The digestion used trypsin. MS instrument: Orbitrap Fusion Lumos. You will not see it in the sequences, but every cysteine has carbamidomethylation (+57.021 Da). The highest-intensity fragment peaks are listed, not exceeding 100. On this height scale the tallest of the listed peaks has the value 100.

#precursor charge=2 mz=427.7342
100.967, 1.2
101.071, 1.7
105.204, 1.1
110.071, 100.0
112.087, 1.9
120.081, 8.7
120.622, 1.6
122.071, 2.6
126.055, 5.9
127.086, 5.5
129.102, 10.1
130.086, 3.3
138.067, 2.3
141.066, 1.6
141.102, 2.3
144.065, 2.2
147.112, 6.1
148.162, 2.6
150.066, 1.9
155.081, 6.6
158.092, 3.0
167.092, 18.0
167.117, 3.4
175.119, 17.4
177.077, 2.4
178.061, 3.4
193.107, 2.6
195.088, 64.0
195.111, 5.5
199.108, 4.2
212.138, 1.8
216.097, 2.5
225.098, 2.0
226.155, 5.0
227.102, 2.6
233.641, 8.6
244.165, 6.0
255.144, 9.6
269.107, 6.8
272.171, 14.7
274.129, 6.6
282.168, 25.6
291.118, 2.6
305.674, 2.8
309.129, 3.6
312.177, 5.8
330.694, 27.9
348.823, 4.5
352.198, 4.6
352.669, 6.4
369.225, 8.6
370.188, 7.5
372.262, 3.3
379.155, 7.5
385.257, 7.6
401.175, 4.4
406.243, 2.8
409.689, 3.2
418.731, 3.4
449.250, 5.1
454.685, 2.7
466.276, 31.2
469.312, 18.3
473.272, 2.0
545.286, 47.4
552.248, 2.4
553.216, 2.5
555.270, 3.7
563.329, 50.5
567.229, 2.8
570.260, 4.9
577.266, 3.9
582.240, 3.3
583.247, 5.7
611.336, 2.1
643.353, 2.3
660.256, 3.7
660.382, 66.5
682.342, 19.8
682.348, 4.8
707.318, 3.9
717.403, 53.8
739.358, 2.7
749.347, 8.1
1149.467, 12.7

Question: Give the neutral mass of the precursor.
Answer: Taking the proton mass 1.00728 off the m/z and then multiplying by 2 gives 853.454 Da.

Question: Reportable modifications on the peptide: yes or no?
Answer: No modification to report.

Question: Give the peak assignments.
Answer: y1 = 175.119, y2 = 272.171, y3 = 369.225, y4 = 466.276, y4++ = 233.641, y5 = 563.329, y5++ = 282.168, y6 = 660.382, y6++ = 330.694, y7 = 717.403, b2 = 195.088, y1-NH3 = 158.092, y2-NH3 = 255.144, y3-NH3 = 352.198, y4-NH3 = 449.250, y6-NH3 = 643.353, b2-H2O = 177.077, b3-H2O = 274.129, a2 = 167.092, parent-H2O++ = 418.731, internal GP-CO = 127.086, internal GP = 155.081, internal PP-CO = 167.117, internal PP = 195.111, imm(H) = 110.071, imm(R-NH3) = 112.087

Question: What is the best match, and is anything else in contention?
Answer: HGPPPPPR, probability 99%
Looks chimeric with: NGHCIPR (2+), giving b3 = 309.129, y3 = 385.257, y4 = 545.286, b5 = 582.240, y5 = 682.342